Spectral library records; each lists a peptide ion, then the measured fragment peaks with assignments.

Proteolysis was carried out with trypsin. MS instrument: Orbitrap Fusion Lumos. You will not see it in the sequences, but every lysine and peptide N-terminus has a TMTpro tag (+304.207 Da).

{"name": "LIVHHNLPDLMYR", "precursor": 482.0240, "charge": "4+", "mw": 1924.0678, "mz": [509.809, 767.509, 469.222, 582.306, 697.333, 452.788, 110.071, 630.450, 566.351, 794.385, 418.298, 338.182, 531.383, 495.812, 321.155, 213.087, 252.109, 552.354, 438.790, 175.119, 672.391, 397.696, 739.516, 326.171, 509.307, 487.299, 384.258, 226.815, 524.288, 362.896, 580.338, 451.319, 340.208, 267.116, 274.690, 365.194, 185.092, 226.831, 136.075, 368.572, 390.304, 766.506, 275.125, 224.114, 679.410, 679.322, 776.374, 206.092, 280.166, 602.457, 645.354, 1021.515, 707.320, 861.490, 738.514, 864.503, 1579.233, 1877.872], "abundance": [100, 58, 47, 45, 42, 35, 32, 31, 29, 29, 28, 27, 26, 24, 16, 15, 15, 15, 14, 14, 12, 11, 9, 8, 8, 8, 7, 7, 7, 7, 6, 6, 6, 5, 5, 5, 5, 5, 5, 4, 4, 4, 3, 3, 3, 3, 3, 3, 3, 2, 2, 2, 2, 2, 1, 1, 1, 1], "annotation": ["b6^2", "b4", "y3", "y4", "y5", "b5^2", "imm H", "b3", "b7^2", "y6", "b1", "y2", "b2", "", "y2-17", "internal PD", "internal HN", "", "", "y1", "b9^2", "y6^2", "a4", "internal LPD", "", "", "b4^2", "", "", "", "", "", "b6^3", "", "", "internal HNL", "internal PD-28", "", "imm Y", "", "a1", "", "internal HH", "internal HN-28", "", "y5-18", "y6-18", "", "", "a3", "", "y8", "", "", "", "", "", ""]}
P(correct): 99%

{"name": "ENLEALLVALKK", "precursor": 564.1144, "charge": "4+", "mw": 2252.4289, "mz": [861.462, 534.375, 583.909, 498.856, 395.716, 661.383, 548.299, 790.425, 442.314, 974.546, 451.319, 431.235, 640.451, 226.821, 305.213, 912.622, 1011.691, 331.195, 487.775, 696.992, 230.170, 395.213, 434.258, 533.875, 498.357, 841.587, 633.388, 387.205, 388.288, 728.504, 1005.682, 321.680, 120.081, 1124.777, 906.612, 1007.674, 732.512, 583.407, 860.460, 185.165, 617.429, 546.392, 1120.755, 835.571, 1087.628, 908.608, 639.953, 789.424, 833.467, 716.502, 308.685, 213.159, 837.570, 946.551, 722.489, 645.429, 227.174, 1623.849, 1118.762, 298.211, 724.482, 2285.710, 829.588, 201.086], "abundance": [100, 87, 87, 50, 50, 49, 47, 45, 40, 39, 38, 35, 35, 28, 14, 14, 13, 13, 11, 10, 10, 9, 9, 8, 8, 8, 7, 7, 7, 7, 7, 6, 6, 6, 6, 6, 6, 5, 5, 5, 5, 5, 4, 4, 4, 4, 4, 4, 4, 4, 4, 3, 3, 3, 3, 3, 3, 3, 3, 2, 2, 2, 2, 2], "annotation": ["b5", "y4^2", "y5^2", "y3^2", "", "b3", "b2", "b4", "y2^2", "b6", "y1", "", "y6^2", "", "intact tag", "", "", "", "", "y7^2", "", "", "b1", "", "", "", "a3", "", "", "", "", "", "", "", "", "", "y8^2", "", "", "internal LV-28", "internal ALK", "internal LK", "", "", "b7", "", "", "", "a5", "internal VALK", "", "internal LV", "", "a6", "", "", "internal LL", "", "", "internal ALL", "", "", "", "internal EA"]}
P(correct): 99%

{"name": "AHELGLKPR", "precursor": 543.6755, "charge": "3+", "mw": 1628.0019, "mz": [735.439, 737.448, 226.822, 1310.732, 734.442, 1318.767, 451.319, 778.386, 930.556, 1320.771, 376.250, 511.845, 627.389, 874.579, 494.336, 929.547, 305.215, 925.533, 230.170, 1306.736, 321.680, 406.733, 538.350, 728.939, 987.662, 1339.739, 1314.762, 642.354, 679.427, 388.288, 662.905, 513.310, 272.171, 649.346, 1348.766, 1116.697, 255.145, 400.253, 926.432, 867.567, 1094.632, 667.396, 323.224, 603.414, 1307.723, 698.331, 520.304, 1293.708, 450.318, 307.682, 924.522, 928.546, 477.011, 449.278, 226.808, 359.192, 1155.971, 456.045, 1289.696, 609.383, 420.236, 362.771, 1430.405, 389.699], "abundance": [100, 82, 67, 42, 42, 34, 30, 27, 23, 22, 20, 20, 20, 19, 18, 18, 18, 17, 17, 15, 15, 15, 14, 14, 13, 12, 12, 12, 11, 11, 11, 10, 10, 10, 10, 9, 9, 8, 7, 7, 7, 6, 6, 6, 6, 6, 6, 6, 6, 6, 6, 6, 5, 5, 5, 5, 5, 5, 5, 5, 5, 5, 5, 5], "annotation": ["", "", "", "", "", "", "", "", "", "", "b1", "", "y8^2", "y5", "y6^2", "", "intact tag", "b6", "", "", "b3^2", "b5^2", "", "", "y6", "", "", "b3", "b7^2", "", "", "b2", "y2", "", "", "y7", "y2-17", "", "", "", "", "", "", "", "", "", "", "", "", "", "", "", "", "", "", "", "", "", "", "", "", "", "", ""]}
P(correct): 99%

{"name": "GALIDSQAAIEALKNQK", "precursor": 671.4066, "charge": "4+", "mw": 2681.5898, "mz": [546.356, 530.800, 659.439, 774.467, 720.447, 451.319, 719.946, 433.272, 563.364, 693.420, 776.989, 812.507, 226.815, 330.224, 431.253, 387.737, 655.927, 655.425, 776.486, 620.408, 388.287, 619.907, 486.277, 812.007, 305.214, 229.117, 226.831, 848.026, 861.498, 422.248, 711.436, 579.378, 216.097, 331.124, 566.821, 847.528, 313.113, 495.284, 230.169, 314.170, 430.762, 1060.593, 1132.638, 746.473, 566.317, 1131.634, 843.491, 989.555, 203.066, 1283.762, 617.428, 1397.844, 243.133, 915.453, 970.598, 298.139, 1155.724, 803.997, 287.135, 1467.884, 1539.926, 342.202, 1538.922, 185.128], "abundance": [100, 55, 47, 40, 34, 31, 28, 27, 24, 24, 23, 21, 21, 21, 20, 20, 19, 19, 18, 17, 16, 15, 14, 14, 13, 13, 13, 13, 13, 10, 10, 9, 9, 9, 9, 9, 8, 8, 8, 7, 7, 7, 7, 7, 6, 6, 6, 6, 6, 6, 5, 5, 5, 5, 4, 4, 4, 4, 4, 4, 3, 3, 3, 3], "annotation": ["b3", "", "b4", "b5", "y7^2 M+1", "y1", "y7^2", "b2", "y4^2", "y3", "y8^2 M+1", "y9^2 M+1", "", "", "", "", "y6^2 M+1", "y6^2", "y8^2", "y5^2 M+1", "", "y5^2", "", "y9^2", "intact tag", "internal ID", "", "y10^2 M+1", "b6", "", "y7-17^2", "y2", "internal SQ", "internal DSQ", "", "y10^2", "internal DSQ-18", "", "", "internal AIE", "", "b8", "b9 M+1", "a5", "", "b9", "b6-18", "b7", "internal DS", "", "internal ALK", "", "internal IE", "", "", "", "", "", "internal SQA", "", "", "internal LID", "", "internal AL"]}
P(correct): 99%

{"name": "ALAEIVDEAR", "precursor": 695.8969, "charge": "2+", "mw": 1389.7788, "mz": [1235.666, 1231.648, 1229.648, 375.198, 689.415, 246.156, 1233.659, 802.499, 376.252, 1016.596, 702.376, 175.119, 1015.539, 489.335, 902.457, 560.373, 1218.641, 226.822, 1145.634, 1161.621, 1260.649, 901.568, 1159.611, 1213.625, 1086.575, 305.214, 230.170, 348.256, 831.420, 490.225, 589.295, 232.176, 451.321, 229.129, 525.852, 314.170, 582.393, 401.753, 686.893, 473.196, 340.161, 357.187, 245.077, 323.224, 1158.603, 774.503, 661.420, 525.353, 1143.599, 468.810, 345.212, 233.186, 461.340, 418.297, 455.188, 534.294, 576.354, 572.267, 1117.645, 746.451, 643.363, 201.087, 530.283, 742.432], "abundance": [100, 98, 57, 57, 36, 35, 20, 19, 18, 18, 16, 16, 15, 13, 11, 11, 10, 8, 8, 8, 8, 7, 6, 6, 6, 6, 5, 5, 5, 4, 4, 4, 4, 3, 3, 3, 3, 3, 3, 3, 3, 3, 3, 3, 2, 2, 2, 2, 2, 2, 2, 2, 2, 2, 2, 2, 2, 2, 1, 1, 1, 1, 1, 1], "annotation": ["", "", "", "y3", "b4", "y2", "", "b5", "b1", "b7", "y6", "y1", "y9", "b2", "y8", "b3", "", "", "b8", "", "", "b6", "", "", "", "intact tag", "", "a1", "y7", "y4", "y5", "", "", "y2-17", "", "internal LAE", "", "", "precursor-18^2", "y4-17", "", "y3-18", "internal DE", "", "", "a5", "a4", "", "", "", "", "", "a2", "", "", "", "", "y5-17", "a8", "", "", "internal AE", "", ""]}
P(correct): 99%